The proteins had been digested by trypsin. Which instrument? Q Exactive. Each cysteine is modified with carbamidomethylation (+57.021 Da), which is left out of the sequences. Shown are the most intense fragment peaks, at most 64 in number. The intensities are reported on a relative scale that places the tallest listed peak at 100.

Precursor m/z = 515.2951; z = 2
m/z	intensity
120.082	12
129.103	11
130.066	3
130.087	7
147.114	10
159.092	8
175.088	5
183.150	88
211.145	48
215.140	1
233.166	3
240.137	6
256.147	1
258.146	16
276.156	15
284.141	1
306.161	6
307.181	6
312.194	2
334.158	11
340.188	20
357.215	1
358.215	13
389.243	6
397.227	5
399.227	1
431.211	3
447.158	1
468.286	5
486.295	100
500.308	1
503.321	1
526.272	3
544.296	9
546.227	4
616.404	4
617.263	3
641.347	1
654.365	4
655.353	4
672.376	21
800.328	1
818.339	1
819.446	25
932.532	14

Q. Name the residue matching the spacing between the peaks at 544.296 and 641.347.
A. The distance between the peaks is 97.051, which fits the residue mass of proline (P), 97.053.

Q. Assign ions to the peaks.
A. 120.08 imm F, 129.10 y1-H2O, 130.09 y1-NH3, 147.11 y1, 159.09 imm W, 183.15 a2, 211.15 b2, 256.15 internal WP-CO, 258.15 y2-H2O, 276.16 y2, 284.14 internal WP, 306.16 internal FW-CO, 334.16 internal FW, 340.19 internal PLE, 358.22 b3, 389.24 y3, 397.23 internal WPL, 431.21 internal FWP, 468.29 y4-H2O, 486.30 y4, 526.27 internal WPLE, 544.30 b4, 641.35 b5, 654.37 y5-H2O, 655.35 y5-NH3, 672.38 y5, 819.45 y6, 932.53 y7

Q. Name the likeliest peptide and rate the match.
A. PLFWPLEK
Conf.: 99%

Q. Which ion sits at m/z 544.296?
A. m/z 544.296 is identified as b4, representing the first 4 residues (PLFW), charge 1+.

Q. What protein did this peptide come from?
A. Nudix hydrolase 1 (NUDT1, Q9CA40), residues 125 to 132 (other genes whose proteins hold it: 1).

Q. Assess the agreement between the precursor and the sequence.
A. theoretical_mz=515.2920; error=+6.0 ppm.